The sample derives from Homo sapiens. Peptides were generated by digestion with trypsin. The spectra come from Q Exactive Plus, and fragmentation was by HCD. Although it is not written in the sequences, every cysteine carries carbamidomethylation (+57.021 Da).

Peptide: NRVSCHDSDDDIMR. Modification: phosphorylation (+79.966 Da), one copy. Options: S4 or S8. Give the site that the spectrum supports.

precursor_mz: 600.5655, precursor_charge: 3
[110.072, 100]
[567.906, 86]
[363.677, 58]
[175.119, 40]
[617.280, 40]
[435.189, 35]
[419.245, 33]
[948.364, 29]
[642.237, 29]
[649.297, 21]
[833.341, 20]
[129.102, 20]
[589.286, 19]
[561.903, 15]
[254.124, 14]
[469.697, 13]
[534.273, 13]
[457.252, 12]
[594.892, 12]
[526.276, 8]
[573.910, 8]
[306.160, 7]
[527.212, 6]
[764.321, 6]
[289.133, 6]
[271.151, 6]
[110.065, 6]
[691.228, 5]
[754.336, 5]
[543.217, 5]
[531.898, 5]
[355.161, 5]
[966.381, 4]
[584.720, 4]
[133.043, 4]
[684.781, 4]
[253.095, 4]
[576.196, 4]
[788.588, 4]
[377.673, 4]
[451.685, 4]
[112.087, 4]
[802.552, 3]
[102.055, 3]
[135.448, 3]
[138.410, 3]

The assignment to S8 agrees with b7(2+) at 435.189, b4 at 457.252 and b5 at 617.280, while the assignment to S4 does not. The modified site is S8, giving NRVSCHDS(+79.97)DDDIMR.

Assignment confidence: almost certain
Ions assigned: 110.072 imm. H, 567.906 precursor-H3PO4(3+), 175.119 y1, 617.280 b5, 435.189 b7(2+), 419.245 y3, 948.364 y8-H3PO4, 642.237 b11-H3PO4(2+), 649.297 y5, 833.341 y7-H3PO4, 589.286 a5, 254.124 b2-NH3, 469.697 b8-H3PO4(2+), 534.273 y4, 457.252 b4, 594.892 precursor-NH3(3+), 306.160 y2, 527.212 b9-H3PO4(2+), 764.321 y6, 289.133 y2-NH3, 271.151 b2, 691.228 b11(2+), 754.336 b6, 543.217 y9-H3PO4(2+), 584.720 b10-H3PO4(2+), 133.043 imm. C(cam), 253.095 internal-HD, 576.196 b9(2+), 377.673 b6(2+), 112.087 imm. R-NH3